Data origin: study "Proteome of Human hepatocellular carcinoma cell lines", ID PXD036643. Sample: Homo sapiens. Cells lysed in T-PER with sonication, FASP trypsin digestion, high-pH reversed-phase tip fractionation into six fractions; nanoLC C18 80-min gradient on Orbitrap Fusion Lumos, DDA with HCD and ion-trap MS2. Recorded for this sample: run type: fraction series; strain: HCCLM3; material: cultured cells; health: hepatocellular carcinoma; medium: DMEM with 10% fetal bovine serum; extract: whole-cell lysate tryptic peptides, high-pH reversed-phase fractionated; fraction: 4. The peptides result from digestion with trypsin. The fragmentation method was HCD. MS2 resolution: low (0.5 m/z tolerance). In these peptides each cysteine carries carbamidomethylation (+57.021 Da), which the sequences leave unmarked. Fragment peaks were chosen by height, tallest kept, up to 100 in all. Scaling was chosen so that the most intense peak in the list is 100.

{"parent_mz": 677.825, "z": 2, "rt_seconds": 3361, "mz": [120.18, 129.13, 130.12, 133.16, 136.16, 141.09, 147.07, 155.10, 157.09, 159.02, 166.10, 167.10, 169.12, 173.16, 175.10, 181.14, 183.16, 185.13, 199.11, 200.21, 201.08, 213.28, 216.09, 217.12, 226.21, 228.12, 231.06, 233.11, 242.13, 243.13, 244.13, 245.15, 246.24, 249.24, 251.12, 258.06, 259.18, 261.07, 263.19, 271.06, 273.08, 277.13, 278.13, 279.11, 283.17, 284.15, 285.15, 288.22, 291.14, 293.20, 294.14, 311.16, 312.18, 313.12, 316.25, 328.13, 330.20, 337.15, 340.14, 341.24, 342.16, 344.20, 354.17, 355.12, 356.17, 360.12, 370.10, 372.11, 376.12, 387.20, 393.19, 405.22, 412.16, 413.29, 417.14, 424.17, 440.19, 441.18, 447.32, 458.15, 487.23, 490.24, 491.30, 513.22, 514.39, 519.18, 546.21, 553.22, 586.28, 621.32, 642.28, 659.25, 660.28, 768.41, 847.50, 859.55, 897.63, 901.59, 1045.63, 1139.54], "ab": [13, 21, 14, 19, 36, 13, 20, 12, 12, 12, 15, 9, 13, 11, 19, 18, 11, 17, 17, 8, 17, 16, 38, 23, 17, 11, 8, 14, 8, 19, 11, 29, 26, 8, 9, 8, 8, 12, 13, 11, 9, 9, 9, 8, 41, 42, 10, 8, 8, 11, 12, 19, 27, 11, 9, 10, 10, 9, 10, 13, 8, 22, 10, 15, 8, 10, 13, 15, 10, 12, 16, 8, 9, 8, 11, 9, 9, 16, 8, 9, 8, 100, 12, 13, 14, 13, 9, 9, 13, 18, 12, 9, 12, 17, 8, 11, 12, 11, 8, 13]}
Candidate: SQNQEFMPFVK
Confidence: 99%
PTMs: none
Molecular formula: C61H91N15O18S
Monoisotopic mass: 1353.6387 Da
Intensity explained: 27%
Backbone bonds with an ion: 8 of 10
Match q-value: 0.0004
Observed mass: 1353.635 Da
Specificity: one end was not made by the enzyme
Order taken from the database: S1-Q2, F9-V10
Annotated peaks: 120.18 is Imm-F, 147.07 is y1, 199.11 is b2-NH3, 216.09 is b2, 228.12 is y2-H2O, 311.16 is y5^2, 312.18 is b3-H2O, 330.20 is b3, 393.19 is y3, 440.19 is b4-H2O, 441.18 is b4-NH3, 458.15 is b4, 490.24 is y4, 491.30 is y4+i, 513.22 is y8^2, 621.32 is y5, 768.41 is y6, 847.50 is b7-H2O, 1139.54 is y9